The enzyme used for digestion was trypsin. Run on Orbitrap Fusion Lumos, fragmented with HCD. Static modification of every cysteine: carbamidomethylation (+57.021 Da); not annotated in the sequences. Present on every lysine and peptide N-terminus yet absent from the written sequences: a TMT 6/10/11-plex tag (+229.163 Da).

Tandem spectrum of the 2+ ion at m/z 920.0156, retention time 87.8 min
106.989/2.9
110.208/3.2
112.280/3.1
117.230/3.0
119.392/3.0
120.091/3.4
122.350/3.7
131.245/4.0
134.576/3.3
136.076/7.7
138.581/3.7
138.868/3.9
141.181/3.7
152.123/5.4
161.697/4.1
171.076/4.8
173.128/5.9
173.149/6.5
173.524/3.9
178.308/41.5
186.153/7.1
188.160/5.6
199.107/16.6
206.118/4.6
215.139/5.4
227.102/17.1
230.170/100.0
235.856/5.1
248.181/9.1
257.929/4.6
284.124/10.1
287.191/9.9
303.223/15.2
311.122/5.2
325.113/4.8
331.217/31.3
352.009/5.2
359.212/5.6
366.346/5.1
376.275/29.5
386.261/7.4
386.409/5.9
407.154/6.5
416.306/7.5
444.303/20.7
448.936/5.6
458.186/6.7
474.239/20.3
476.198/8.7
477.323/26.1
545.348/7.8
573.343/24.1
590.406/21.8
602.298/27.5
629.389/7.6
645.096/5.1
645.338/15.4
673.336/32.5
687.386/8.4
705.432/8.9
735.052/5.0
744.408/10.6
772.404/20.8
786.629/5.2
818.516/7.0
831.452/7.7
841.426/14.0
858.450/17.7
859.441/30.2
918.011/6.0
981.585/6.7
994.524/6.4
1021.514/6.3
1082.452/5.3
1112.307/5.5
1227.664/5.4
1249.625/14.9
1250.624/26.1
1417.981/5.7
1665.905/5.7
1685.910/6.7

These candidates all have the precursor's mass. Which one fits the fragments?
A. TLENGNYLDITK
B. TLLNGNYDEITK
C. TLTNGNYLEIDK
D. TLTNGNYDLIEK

A. How many b and y ions does each candidate match? 14 for A, 6 for B, 4 for C and 4 for D.

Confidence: 99%
Labelled peaks: 136.076 -> imm(Y), 230.170 -> intact tag, 303.223 -> a1, 331.217 -> b1, 376.275 -> y1, 416.306 -> a2, 444.303 -> b2, 477.323 -> y2, 545.348 -> a3, 573.343 -> b3, 590.406 -> y3, 687.386 -> b4, 705.432 -> y4, 744.408 -> b5, 818.516 -> y5, 841.426 -> b6-NH3, 858.450 -> b6, 981.585 -> y6, 1021.514 -> b7, 1249.625 -> b9